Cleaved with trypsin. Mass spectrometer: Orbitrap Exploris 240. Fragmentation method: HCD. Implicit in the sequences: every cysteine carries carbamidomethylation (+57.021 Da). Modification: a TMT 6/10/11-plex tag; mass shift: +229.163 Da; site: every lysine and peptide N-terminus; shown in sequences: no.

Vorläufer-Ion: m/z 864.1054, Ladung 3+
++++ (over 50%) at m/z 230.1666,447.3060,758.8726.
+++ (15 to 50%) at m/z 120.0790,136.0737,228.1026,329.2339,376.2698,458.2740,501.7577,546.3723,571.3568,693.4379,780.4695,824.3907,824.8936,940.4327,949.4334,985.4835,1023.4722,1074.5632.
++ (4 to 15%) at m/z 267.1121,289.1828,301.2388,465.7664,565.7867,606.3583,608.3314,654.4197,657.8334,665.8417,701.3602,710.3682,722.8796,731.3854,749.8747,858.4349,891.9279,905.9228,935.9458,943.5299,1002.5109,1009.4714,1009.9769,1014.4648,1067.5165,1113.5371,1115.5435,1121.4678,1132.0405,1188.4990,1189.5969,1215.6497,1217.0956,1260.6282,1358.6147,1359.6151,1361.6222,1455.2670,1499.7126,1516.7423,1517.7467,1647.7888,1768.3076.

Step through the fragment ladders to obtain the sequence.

The precursor's neutral mass is 2589.294 Da, given m/z 864.1054 and charge 3+.

y series, read from the C-terminus, starting from water plus a proton (19.018):
y1 376.2698: +357.2520 = K(+229.16)
y2 447.3060: +71.0362 = A
y3 546.3723: +99.0663 = V
y4 693.4379: +147.0656 = F
y5 780.4695: +87.0316 = S
y6 943.5299: +163.0604 = Y
y7 1074.5632: +131.0333 = M
y8 1189.5969: +115.0337 = D
y9 1260.6282: +71.0313 = A
Going from the last y ion to the whole peptide (MH+): 1329.67 = an unread stretch

Reading the b ions from the N-terminus, with a proton (1.007) as the start:
b1 329.2339: +328.2266 = V with the terminal +229.16
b2 458.2740: +129.0401 = E
b3 571.3568: +113.0828 = L/I
b4 731.3854: +160.0286 = C(+57.02)
b6 1002.5109: +271.1255 = maybe D + R; order not shown
b? 1516.7423: +514.2314 = an unread stretch
b? 1647.7888: +131.0465 = M

b 1002.5109 plus y 1260.6282 differs from the neutral mass plus two protons by 328.17 = an unread stretch

These steps get as far as VELC<271.1255><328.17>ADMYSFVAK, leaving the gaps open. L stands for leucine or isoleucine, which have the same mass.

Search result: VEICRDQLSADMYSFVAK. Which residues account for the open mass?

- RD: calculated 271.128, observed 271.1255
- QLS: calculated 328.175, observed 328.17
The peptide's calculated mass is 2589.334 Da.

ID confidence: 0.99
Peak assignments:
* 120.0790 = imm F
* 136.0737 = imm Y
* 230.1666 = cleaved tag
* 301.2388 = a1
* 329.2339 = b1
* 376.2698 = y1
* 447.3060 = y2
* 458.2740 = b2
* 501.7577 = b6²⁺
* 546.3723 = y3
* 565.7867 = b7²⁺
* 571.3568 = b3
* 665.8417 = b9²⁺
* 693.4379 = y4
* 701.3602 = b10²⁺
* 731.3854 = b4
* 749.8747 = b11-H2O²⁺
* 758.8726 = b11²⁺
* 780.4695 = y5
* 824.3907 = b12²⁺
* 824.8936 = b12²⁺ iso1
* 858.4349 = precursor-NH3³⁺
* 905.9228 = b13²⁺
* 940.4327 = b14-H2O²⁺
* 943.5299 = y6
* 949.4334 = b14²⁺
* 985.4835 = b6-NH3
* 1002.5109 = b6
* 1014.4648 = b15-NH3²⁺
* 1074.5632 = y7
* 1113.5371 = b7-NH3
* 1189.5969 = y8
* 1260.6282 = y9
* 1499.7126 = b11-NH3
* 1516.7423 = b11
* 1517.7467 = b11 iso1
* 1647.7888 = b12